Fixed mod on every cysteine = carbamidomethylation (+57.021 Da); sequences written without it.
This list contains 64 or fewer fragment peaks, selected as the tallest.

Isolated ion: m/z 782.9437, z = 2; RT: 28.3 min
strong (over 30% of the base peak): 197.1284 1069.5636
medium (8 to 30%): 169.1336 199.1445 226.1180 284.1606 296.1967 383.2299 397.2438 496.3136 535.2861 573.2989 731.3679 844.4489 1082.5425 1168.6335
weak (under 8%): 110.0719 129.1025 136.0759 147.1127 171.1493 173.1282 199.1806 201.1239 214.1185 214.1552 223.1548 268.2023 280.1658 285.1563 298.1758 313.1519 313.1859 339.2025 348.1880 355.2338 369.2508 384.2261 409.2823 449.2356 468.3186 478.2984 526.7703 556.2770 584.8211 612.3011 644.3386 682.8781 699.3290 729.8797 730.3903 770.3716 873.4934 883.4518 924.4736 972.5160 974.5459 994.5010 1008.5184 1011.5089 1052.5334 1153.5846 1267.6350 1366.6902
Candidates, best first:
1) LSPVVPQISAPQSNK, 90%
Mods: none; Elemental formula: C69H117N19O22; Calculated monoisotopic mass: 1563.8621 Da; Precursor error: +6.9 ppm; Backbone bonds with an ion: 11 of 14; Organism: Homo sapiens; Precursor neutral mass: 1563.873 Da
Assignments: 129.1025 = y1-H2O, 147.1127 = y1, 169.1336 = int PV-CO, 173.1282 = a2, 197.1284 = int PV, 201.1239 = b2, 226.1180 = int PQ, 280.1658 = b3-H2O, 284.1606 = int SPV, 296.1967 = int PVV, 298.1758 = b3, 313.1519 = int PQS, 339.2025 = int PQI, 348.1880 = y3, 369.2508 = a4, 383.2299 = int SPVV, 397.2438 = b4, 468.3186 = a5, 478.2984 = b5-H2O, 496.3136 = b5, 526.7703 = y10-NH3 2+, 535.2861 = y10 2+, 556.2770 = y5-NH3, 573.2989 = y5, 584.8211 = y11 2+, 644.3386 = y6, 682.8781 = y13 2+, 731.3679 = y7, 844.4489 = y8, 972.5160 = y9, 1052.5334 = y10-NH3, 1069.5636 = y10, 1168.6335 = y11
Another precursor seems to contribute: VVVNAAQLASYSQSK (2+), giving 199.1445 = b2, 449.2356 = y4, 612.3011 = y5, 699.3290 = y6, 770.3716 = y7, 883.4518 = y8, 1011.5089 = y9, 1082.5425 = y10, 1153.5846 = y11, 1267.6350 = y12, 1366.6902 = y13

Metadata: Biological source: Homo sapiens. Sample conditions: run type: fraction series; strain: Hep3B; material: cells; health: hepatocellular carcinoma; method: Q Exactive, data-dependent LC-MS/MS; fraction: fraction 11. The fragmentation method was HCD.